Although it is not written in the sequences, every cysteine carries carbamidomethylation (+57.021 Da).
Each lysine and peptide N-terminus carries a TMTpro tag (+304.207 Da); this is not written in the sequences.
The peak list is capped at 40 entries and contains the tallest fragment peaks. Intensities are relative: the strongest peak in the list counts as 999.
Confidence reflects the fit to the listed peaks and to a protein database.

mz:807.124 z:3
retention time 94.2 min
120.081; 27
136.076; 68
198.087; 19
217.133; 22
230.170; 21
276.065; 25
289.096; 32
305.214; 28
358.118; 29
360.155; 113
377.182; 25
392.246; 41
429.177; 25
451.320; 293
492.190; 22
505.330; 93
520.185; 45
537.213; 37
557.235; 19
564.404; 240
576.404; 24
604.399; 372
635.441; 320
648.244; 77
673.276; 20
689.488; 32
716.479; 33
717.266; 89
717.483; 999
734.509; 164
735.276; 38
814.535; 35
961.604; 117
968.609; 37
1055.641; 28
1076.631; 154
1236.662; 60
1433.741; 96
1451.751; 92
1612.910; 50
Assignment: SIVLPFDCQSYAVALK
Certainty: 0.99
Next best: none
Modifications: only the fixed ones
Bonds covered: 14 of 15
Protein: Glutamate carboxypeptidase 2 (Folh1, P70627)
Neutral mass: 2418.350 Da
Residues the ladder does not order: Y11-A12
Peaks accounted for: 451.320 (y1); 564.404 (y2); 635.441 (y3); 734.509 (y4); 968.609 (y6); 1055.641 (y7); 392.246 (b1); 505.330 (b2); 604.399 (b3); 717.483 (b4); 814.535 (b5); 961.604 (b6); 1076.631 (b7); 1236.662 (b8); 1451.751 (b10); 1433.741 (b10-H2O); 576.404 (a3); 689.488 (a4); 276.065 (int(DC)); 289.096 (int(CQ)); 360.155 (int(PFD)); 520.185 (int(PFDC)); 648.244 (int(PFDCQ)); 735.276 (int(PFDCQS)); 120.081 (imm F); 136.076 (imm Y); 305.214 (whole tag)

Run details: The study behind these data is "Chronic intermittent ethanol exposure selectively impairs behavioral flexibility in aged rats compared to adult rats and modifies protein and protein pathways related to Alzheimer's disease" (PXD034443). Taxon: Rattus norvegicus. Protein cleavage by trypsin. Note that the instrument was Q Exactive HF.